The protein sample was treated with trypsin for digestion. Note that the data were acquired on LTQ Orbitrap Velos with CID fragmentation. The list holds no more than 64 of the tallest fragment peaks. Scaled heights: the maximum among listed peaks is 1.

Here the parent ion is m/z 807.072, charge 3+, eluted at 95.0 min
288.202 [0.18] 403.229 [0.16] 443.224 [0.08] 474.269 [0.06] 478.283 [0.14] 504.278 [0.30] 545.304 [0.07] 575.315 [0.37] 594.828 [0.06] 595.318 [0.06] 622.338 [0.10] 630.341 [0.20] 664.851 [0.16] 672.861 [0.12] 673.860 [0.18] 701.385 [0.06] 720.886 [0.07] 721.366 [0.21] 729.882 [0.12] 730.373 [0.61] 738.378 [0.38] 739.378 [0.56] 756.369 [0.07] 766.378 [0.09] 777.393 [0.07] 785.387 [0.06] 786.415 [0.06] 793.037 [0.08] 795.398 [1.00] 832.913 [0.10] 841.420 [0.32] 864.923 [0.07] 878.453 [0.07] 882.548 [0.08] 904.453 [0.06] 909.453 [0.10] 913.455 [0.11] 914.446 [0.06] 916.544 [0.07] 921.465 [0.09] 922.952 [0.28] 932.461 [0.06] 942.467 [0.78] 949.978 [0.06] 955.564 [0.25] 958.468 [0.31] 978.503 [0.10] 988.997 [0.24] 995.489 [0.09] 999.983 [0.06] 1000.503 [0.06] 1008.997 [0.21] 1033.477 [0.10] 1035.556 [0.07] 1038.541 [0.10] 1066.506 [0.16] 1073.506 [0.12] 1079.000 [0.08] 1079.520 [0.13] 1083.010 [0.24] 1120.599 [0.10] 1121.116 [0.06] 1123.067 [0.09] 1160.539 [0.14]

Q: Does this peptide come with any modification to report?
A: Nope.

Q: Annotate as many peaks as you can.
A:
288.20,y2
403.23,y3
504.28,y4
575.32,y5
738.38,y6
795.40,y7
942.47,y8
1073.51,y9
1160.54,y10
721.37,y13^2
932.46,y17^2
989.00,y18^2
1038.54,y19^2
443.22,b5
978.50,b10
594.83,b12^2
630.34,b13^2
673.86,b14^2
739.38,b15^2
841.42,b17^2
922.95,b18^2
958.47,b19^2
1009.00,b20^2
1066.51,b21^2
777.39,y7-H2O
664.85,b14-H2O^2
730.37,b15-H2O^2
832.91,b17-NH3^2
914.45,b18-NH3^2
999.98,b20-H2O^2

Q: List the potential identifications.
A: SGAQVIDAHVPLASMFGYATDLR 0.99

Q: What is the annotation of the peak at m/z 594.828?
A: m/z 594.828 is labelled b12^2, which refers to the first 12 residues (SGAQVIDAHVPL), charge 2+.